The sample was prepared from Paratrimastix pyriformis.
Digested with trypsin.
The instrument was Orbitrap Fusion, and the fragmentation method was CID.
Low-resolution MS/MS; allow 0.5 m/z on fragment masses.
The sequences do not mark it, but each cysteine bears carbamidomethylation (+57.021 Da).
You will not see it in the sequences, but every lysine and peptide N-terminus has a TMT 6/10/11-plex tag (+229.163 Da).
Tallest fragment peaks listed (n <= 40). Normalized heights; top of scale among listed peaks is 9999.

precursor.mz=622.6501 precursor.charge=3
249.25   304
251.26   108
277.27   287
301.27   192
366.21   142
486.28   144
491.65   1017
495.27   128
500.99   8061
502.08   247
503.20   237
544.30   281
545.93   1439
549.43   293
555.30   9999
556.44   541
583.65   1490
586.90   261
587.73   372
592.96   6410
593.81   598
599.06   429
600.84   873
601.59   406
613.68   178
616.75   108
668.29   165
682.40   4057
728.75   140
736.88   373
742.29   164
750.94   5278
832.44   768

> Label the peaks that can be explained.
{"544.30": "b7^2", "600.84": "b8^2", "682.40": "b9^2", "750.94": "b10^2", "500.99": "b10^3", "832.44": "b11^2", "555.30": "b11^3", "592.96": "b12^3"}

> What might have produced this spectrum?
RDETNQNLYHYLA - confident

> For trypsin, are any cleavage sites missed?
It contains 1, located after R1.

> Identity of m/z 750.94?
m/z 750.94 is b10^2: the first 10 residues (RDETNQNLYH), charge 2+.